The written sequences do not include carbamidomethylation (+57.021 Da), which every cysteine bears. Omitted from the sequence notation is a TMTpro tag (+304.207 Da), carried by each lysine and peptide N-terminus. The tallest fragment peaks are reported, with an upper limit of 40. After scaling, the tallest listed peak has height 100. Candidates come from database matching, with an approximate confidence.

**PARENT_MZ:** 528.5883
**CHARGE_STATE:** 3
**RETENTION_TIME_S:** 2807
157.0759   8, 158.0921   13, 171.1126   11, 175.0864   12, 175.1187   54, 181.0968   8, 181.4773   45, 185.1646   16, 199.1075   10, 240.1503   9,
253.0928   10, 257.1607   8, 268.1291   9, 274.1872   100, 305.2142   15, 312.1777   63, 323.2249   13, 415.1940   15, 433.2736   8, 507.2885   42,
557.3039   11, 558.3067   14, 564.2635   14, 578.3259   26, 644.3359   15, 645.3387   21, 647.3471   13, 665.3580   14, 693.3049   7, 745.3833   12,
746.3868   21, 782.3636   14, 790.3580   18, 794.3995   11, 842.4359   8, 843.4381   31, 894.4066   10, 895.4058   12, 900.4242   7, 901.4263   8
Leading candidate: W(ox)ASEPEHDHR (strong, 90%)
Calculated monoisotopic mass: 1582.7449 Da
Precursor mass error: -1.2 ppm
Backbone bonds with an ion: 8 of 9
Measured neutral mass: 1582.743 Da
Order not shown by the fragments: H7-D8
Annotated peaks: 158.0921 y1-NH3, 175.1187 y1, 305.2142 whole tag, 312.1777 y2, 507.2885 b1, 564.2635 y4, 578.3259 b2, 647.3471 b3-H2O, 665.3580 b3, 693.3049 y5, 790.3580 y6, 794.3995 b4

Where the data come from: Species in the dataset: Homo sapiens and Mus musculus. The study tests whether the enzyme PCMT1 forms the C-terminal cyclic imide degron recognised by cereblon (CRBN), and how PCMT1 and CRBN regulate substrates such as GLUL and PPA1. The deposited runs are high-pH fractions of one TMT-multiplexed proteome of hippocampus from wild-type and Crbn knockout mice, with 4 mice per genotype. Sample details: run type: fraction series; material: hippocampus; tmt channels: wild type and Crbn knockout mice (4 each); fraction: 14. The protease here was trypsin. The instrument in this experiment was Orbitrap Eclipse; ions were fragmented by HCD.